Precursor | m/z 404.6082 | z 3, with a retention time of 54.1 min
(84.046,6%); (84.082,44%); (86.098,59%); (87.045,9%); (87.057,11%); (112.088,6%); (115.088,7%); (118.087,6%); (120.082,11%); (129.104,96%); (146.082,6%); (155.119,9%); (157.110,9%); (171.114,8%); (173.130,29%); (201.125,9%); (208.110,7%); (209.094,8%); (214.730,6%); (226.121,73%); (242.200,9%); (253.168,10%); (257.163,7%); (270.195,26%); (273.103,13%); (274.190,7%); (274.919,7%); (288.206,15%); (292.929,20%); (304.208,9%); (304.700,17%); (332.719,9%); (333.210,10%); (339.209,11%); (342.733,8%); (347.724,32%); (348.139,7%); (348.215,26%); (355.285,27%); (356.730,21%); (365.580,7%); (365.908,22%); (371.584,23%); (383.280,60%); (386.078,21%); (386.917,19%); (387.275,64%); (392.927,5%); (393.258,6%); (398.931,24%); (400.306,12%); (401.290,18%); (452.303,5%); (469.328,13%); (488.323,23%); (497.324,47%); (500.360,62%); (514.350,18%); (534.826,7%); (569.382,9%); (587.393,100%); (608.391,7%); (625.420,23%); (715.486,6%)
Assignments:
y1	118.09
y2	274.19
y3	387.28
y4	500.36
y5	587.39
y6	715.49
b2	270.20
b3	383.28
b4	497.32
b5	625.42
b6^2	356.73
y2-17	257.16
y5-18	569.38
b2-17	253.17
b5-17	608.39
b5-18^2	304.21
b5-17^2	304.70
b6-18^2	347.72
b6-17^2	348.22
a2	242.20
a3	355.29
a4	469.33
precursor-17^3	398.93
int SI-28	173.13
int SI	201.13
immonium K-17	84.08
immonium L/I	86.10
immonium N	87.06
immonium R-17	112.09
What it could be:
1. RLLNKSIIRV, probability 99%
Modified residues: none; Monoisotopic mass: 1210.7874 Da; Intensity explained: 59%; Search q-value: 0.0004; Protein's organism: Homo sapiens; Residues whose order the peaks leave open: R1-L2

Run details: The material is from Homo sapiens. Conditions of this sample: strain: HAP1; material: cultured cells; extract: HLA class I immunopeptides (W6/32 immunoprecipitation). Data were acquired on peptides that had not been treated with a protease. Instrument: Q Exactive HF; fragmentation: HCD.